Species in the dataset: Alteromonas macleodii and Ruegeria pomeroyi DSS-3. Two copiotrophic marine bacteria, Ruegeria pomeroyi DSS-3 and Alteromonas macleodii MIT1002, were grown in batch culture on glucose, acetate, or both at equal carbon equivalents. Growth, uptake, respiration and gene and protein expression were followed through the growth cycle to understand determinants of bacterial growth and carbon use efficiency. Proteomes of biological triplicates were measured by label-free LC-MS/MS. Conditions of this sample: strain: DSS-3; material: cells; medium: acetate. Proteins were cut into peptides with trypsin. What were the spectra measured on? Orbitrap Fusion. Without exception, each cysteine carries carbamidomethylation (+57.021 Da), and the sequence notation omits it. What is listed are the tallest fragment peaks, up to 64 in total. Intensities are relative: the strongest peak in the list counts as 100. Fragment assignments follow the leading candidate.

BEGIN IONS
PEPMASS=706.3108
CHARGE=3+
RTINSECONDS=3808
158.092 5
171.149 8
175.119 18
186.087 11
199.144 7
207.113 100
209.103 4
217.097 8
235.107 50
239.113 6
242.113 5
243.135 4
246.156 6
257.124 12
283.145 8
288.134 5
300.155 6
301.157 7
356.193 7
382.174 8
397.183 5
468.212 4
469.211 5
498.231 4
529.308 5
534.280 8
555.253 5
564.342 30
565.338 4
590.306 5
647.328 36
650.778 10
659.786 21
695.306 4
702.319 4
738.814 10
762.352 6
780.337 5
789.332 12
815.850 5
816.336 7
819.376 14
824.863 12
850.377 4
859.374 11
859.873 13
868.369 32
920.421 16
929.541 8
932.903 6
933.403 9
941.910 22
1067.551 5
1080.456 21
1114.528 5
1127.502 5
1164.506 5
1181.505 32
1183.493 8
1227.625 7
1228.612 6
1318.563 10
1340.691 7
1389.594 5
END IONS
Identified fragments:
175.12,y1 +R
246.16,y2 +A
590.31,y6
647.33,y7 +G
762.35,y8 +D
819.38,y9 +G
920.42,y10 +T
1080.46,y11 +C
1181.51,y12 +T
1318.56,y13 +H
659.79,y13^2
1389.59,y14 +A
695.31,y14^2
738.81,y15^2 +S
789.33,y16^2 +T
824.86,y17^2 +A
868.37,y18^2 +S
941.91,y19^2 +F
235.11,b2 +AY
382.17,b3 +F
469.21,b4 +S
158.09,y1-NH3
650.78,y13-H2O^2
780.34,y16-H2O^2
815.85,y17-H2O^2
816.34,y17-NH3^2
859.37,y18-H2O^2
859.87,y18-NH3^2
932.90,y19-H2O^2
933.40,y19-NH3^2
217.10,b2-H2O
207.11,a2
209.10,internal AH
239.11,internal HT
397.18,internal TSAH
First choice: AYFSATSAHTCTGDGGGMVAR (confident, 99%)
Elemental formula: C87H133N27O31S2
Theoretical neutral mass: 2115.9102 Da
Mass error: +0.2 ppm
Explained intensity: 73%
Bonds covered: 16 of 20
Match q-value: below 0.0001
Protein match: Succinate dehydrogenase flavoprotein subunit (sdhA, Q5LXE8)
Protein positions: 212-232
Organism: Ruegeria pomeroyi
Neutral mass: 2115.911 Da